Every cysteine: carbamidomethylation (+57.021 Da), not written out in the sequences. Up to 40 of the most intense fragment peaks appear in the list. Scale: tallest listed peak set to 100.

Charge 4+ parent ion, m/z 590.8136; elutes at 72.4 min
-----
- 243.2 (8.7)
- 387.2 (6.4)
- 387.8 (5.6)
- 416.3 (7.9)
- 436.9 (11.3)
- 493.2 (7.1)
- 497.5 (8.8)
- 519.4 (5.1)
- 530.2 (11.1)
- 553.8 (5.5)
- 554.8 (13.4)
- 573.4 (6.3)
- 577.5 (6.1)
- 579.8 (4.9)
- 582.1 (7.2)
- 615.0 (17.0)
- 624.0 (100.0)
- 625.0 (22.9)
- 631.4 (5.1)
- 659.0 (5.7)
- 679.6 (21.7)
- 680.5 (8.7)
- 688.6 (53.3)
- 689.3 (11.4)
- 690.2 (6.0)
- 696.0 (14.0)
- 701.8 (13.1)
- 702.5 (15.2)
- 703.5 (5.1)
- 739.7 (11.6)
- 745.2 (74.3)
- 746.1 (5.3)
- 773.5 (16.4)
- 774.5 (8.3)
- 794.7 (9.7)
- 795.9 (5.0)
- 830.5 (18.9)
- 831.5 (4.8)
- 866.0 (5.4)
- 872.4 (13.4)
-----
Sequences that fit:
#1 SGLEMLAAVLEPLYHIHAMHK [99%]
Modified residues: none
Theoretical neutral mass: 2359.2181 Da
Precursor error: +3.1 ppm
Intensity explained: 65%
Cleavages seen: 9 of 20
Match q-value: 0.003
Protein: GTP-binding protein, putative (Tb07.29D18.100, Q57TZ4)
Protein's organism: Trypanosoma brucei
Neutral mass: 2359.225 Da
Interpreted peaks: 387.2 is b4; 530.2 is y13+++; 553.8 is y14+++; 577.5 is y15+++; 624.0 is y10++; 631.4 is b6; 659.0 is y17+++; 679.6 is y11-H2O++; 688.6 is y11++; 701.8 is y18+++; 702.5 is b7; 703.5 is b7 isotope; 739.7 is y19+++; 745.2 is y12++; 773.5 is b8; 774.5 is b8 isotope; 794.7 is y13++; 872.4 is b9

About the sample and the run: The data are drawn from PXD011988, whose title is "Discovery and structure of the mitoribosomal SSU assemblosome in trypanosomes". The specimen is from Trypanosoma brucei brucei TREU927. Sample conditions: strain: TREU927; material: affinity-purified mitoribosomal small subunit assembly intermediate. Proteins were proteolysed with trypsin. Acquisition instrument: LTQ Orbitrap Elite. Fragments were measured at unit resolution, so match them within 0.5 m/z.